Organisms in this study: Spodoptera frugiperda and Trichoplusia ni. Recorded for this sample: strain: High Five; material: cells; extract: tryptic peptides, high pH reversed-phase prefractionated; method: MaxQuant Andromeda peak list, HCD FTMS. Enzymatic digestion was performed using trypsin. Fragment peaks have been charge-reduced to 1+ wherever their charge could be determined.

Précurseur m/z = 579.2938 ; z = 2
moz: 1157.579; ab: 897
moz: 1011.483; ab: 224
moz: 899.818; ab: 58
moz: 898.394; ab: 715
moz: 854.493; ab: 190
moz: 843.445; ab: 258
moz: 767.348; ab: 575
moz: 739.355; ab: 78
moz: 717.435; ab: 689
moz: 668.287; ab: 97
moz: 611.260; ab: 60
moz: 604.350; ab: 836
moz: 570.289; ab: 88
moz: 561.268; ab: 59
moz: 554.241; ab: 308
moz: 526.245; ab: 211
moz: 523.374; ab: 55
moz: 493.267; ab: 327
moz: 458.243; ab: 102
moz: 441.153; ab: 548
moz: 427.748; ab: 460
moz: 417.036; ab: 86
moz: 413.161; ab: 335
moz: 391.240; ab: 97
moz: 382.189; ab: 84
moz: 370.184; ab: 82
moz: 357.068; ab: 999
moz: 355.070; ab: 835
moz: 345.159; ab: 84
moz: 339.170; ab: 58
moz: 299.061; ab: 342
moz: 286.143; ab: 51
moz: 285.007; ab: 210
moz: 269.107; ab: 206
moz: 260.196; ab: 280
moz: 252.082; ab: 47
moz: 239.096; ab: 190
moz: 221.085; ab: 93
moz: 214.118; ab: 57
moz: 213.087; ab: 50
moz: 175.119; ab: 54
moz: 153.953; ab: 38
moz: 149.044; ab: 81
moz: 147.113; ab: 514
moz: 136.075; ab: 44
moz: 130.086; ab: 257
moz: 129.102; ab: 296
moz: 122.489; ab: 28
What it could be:
- GDMHIGGVMLK [99%]
Calculated monoisotopic mass: 1156.5733 Da
Bonds covered: 9 of 10
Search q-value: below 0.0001
Species: Trichoplusia ni
Order not fixed by the main ion series: G1-D2
Peak labels: 147.113 (y(1)) | 260.196 (y(2)) | 391.240 (y(3)) | 604.350 (y(6)) | 717.435 (y(7)) | 854.493 (y(8)) | 427.748 (y(8) 2+) | 493.267 (y(9) 2+) | 441.153 (b(4)) | 554.241 (b(5)) | 611.260 (b(6)) | 668.287 (b(7)) | 767.348 (b(8)) | 898.394 (b(9)) | 1011.483 (b(10)) | 129.102 (y(1)-H2O) | 130.086 (y(1)-NH3) | 413.161 (a(4)) | 526.245 (a(5)) | 739.355 (a(8)) | 570.289 (p-H2O 2+) | 1157.579 (p) | 214.118 (internal-GGV) | 269.107 (internal-MH) | 345.159 (internal-GGVM) | 382.189 (internal-MHI)